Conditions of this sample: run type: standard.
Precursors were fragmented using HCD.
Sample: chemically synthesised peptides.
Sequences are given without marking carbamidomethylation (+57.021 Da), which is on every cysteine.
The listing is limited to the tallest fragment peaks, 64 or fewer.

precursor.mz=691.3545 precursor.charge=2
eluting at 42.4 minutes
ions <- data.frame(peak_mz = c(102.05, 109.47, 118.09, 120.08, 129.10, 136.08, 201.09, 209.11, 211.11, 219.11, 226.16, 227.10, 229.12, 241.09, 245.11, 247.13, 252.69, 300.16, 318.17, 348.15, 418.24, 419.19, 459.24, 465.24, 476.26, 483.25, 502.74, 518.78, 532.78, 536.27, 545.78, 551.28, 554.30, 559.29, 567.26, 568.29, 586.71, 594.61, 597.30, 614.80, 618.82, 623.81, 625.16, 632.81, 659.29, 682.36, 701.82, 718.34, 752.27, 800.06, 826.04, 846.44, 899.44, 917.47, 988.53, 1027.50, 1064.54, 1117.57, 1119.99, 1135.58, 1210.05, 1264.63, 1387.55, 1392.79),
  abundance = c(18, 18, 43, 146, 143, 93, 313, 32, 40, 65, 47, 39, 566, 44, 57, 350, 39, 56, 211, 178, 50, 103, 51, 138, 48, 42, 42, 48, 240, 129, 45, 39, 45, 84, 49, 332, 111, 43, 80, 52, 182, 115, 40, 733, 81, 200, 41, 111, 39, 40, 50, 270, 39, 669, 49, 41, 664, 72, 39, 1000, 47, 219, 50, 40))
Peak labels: y1 = 118.09, y2 = 247.13, y3 = 318.17, y4 = 465.24, y5 = 536.27, y8 = 899.44, y9 = 1027.50, b2 = 226.16, b4 = 483.25, b7 = 846.44, b8 = 917.47, b8++ = 459.24, b9 = 1064.54, b9++ = 532.78, b10 = 1135.58, b10++ = 568.29, b11 = 1264.63, b11++ = 632.81, y2-H2O = 229.12, y3-H2O = 300.16, b10-H2O = 1117.57, b10-H2O++ = 559.29, b11-H2O++ = 623.81, precursor-H2O++ = 682.36, int. AE = 201.09, int. AF = 219.11, int. PE = 227.10, int. FAE = 348.15, int. AFAE = 419.19, int. PEQYSL = 718.34, immonium E = 102.05, immonium F = 120.08, immonium Y = 136.08
Top hit: KPEQYSLAFAEV
Match probability: 0.99
Could also be: n/a
Modifications: none
Chemical formula: C64H96N14O20
Precursor mass error: +1.4 ppm
Matched intensity: 81%
Bonds covered: 8 of 11
Order not fixed by the main ion series: K1-P2, Y5-L7